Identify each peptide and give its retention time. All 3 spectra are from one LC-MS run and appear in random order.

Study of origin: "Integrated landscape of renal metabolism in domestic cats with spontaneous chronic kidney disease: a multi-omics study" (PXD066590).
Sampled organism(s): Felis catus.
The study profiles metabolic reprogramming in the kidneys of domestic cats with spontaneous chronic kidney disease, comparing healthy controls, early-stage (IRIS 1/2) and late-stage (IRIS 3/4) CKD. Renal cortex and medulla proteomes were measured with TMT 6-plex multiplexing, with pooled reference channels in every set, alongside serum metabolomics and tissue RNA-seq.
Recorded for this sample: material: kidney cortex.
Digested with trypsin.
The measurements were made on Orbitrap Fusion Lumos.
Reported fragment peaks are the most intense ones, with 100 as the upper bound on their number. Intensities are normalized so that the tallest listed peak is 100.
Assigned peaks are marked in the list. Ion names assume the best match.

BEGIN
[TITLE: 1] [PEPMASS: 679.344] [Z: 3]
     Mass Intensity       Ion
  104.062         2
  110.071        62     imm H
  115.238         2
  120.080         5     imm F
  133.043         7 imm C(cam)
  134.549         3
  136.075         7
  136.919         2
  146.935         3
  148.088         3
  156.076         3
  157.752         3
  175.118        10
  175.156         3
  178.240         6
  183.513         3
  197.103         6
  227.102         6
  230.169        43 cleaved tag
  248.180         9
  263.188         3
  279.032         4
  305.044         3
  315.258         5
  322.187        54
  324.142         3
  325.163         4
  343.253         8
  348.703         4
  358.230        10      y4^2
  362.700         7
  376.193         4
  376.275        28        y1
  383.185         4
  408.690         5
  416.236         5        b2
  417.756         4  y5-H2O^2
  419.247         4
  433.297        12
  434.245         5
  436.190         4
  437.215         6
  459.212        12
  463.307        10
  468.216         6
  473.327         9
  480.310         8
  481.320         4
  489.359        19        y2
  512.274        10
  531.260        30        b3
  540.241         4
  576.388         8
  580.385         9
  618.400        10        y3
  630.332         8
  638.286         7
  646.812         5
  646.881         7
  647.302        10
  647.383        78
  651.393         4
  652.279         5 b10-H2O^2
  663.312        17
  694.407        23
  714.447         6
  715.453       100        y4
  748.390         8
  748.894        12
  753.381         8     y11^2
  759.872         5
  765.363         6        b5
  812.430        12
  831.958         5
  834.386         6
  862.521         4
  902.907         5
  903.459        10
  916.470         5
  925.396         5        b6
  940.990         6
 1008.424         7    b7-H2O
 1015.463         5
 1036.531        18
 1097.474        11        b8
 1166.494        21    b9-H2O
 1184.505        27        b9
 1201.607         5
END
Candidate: (tmt)-GEN(deam)FSC(cam)TASHPELK(tmt)
Estimated probability: 99%
Retention time: 52.6 min

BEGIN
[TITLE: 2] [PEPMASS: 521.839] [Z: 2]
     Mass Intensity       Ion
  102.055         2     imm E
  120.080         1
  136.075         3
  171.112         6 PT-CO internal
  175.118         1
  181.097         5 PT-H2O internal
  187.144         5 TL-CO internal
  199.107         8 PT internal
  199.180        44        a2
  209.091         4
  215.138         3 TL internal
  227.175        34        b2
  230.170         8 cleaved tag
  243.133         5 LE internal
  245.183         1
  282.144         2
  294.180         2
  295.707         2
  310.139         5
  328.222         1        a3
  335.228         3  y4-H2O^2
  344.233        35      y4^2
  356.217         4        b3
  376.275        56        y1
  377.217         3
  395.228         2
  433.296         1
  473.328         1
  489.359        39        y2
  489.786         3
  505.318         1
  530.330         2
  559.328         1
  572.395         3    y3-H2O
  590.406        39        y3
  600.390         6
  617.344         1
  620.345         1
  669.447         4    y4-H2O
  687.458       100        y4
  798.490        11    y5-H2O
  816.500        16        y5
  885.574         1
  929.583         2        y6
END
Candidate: ILEPTLK(tmt)
Estimated probability: 99%
Retention time: 51.9 min

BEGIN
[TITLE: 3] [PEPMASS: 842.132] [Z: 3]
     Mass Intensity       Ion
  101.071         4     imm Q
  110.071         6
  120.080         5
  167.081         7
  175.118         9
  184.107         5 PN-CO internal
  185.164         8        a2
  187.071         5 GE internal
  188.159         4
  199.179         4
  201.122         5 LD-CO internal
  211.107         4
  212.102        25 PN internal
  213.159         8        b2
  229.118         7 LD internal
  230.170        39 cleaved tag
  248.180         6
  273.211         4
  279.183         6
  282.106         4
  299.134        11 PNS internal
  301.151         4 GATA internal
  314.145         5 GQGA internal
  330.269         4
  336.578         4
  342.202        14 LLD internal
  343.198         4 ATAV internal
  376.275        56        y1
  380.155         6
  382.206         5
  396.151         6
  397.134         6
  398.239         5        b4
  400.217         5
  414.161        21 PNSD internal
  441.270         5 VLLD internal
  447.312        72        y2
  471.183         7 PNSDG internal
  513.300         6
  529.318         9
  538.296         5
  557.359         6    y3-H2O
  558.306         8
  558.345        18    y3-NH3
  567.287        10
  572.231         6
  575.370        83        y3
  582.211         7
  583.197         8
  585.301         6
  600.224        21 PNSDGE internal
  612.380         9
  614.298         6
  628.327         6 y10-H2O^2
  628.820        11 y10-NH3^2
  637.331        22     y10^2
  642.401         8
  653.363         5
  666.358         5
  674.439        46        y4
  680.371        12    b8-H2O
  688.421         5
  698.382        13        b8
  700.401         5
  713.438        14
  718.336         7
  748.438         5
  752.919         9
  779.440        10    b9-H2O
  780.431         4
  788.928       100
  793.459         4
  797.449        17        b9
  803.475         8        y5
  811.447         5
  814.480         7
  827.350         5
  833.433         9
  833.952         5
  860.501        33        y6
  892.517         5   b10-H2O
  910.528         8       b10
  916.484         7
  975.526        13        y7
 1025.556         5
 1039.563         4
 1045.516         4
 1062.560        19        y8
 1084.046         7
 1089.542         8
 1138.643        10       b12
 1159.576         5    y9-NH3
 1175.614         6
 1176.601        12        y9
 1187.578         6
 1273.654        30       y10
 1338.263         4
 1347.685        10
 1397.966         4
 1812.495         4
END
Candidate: LVGQGATAVLLDLPNSDGEVQAK(tmt)
Estimated probability: 99%
Retention time: 135.1 min